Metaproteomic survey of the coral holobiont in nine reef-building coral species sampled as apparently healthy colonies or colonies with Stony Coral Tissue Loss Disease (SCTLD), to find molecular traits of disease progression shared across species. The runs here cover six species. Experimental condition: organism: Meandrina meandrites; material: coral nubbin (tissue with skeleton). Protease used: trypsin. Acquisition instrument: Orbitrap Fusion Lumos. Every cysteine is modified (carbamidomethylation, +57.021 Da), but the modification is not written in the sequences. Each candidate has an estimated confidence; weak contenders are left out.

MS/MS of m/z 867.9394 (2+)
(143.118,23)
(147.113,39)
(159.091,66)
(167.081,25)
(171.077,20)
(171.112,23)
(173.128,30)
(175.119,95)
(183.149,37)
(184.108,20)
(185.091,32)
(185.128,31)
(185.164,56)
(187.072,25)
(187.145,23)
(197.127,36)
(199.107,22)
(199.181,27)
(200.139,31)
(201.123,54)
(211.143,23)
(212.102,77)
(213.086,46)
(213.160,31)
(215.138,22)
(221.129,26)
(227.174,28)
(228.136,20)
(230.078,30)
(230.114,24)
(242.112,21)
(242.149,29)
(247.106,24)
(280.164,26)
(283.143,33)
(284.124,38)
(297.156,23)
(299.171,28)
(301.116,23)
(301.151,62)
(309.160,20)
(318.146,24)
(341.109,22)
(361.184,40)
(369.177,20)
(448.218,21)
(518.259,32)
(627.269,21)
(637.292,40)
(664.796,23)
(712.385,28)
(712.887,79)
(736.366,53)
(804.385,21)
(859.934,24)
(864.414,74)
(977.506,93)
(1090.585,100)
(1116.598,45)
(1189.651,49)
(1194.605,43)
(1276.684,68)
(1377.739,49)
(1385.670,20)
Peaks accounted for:
175.119 → y1
230.078 → b2
341.109 → b3-NH3
361.184 → y3
627.269 → b6-H2O
637.292 → y5
736.366 → y6
864.414 → y7
977.506 → y8
1090.585 → y9
1189.651 → y10
1276.684 → y11
1377.739 → y12
Peptide: DNQTSVLIQVFEGER
Match confidence: firm
PTMs: none
Formula: C74H119N21O27
Calculated monoisotopic mass: 1733.8584 Da
Error: +3.4 ppm
Matched intensity: 31%
Backbone bonds with an ion: 11 of 14
Measured neutral mass: 1733.864 Da
Termini: one end was not made by the enzyme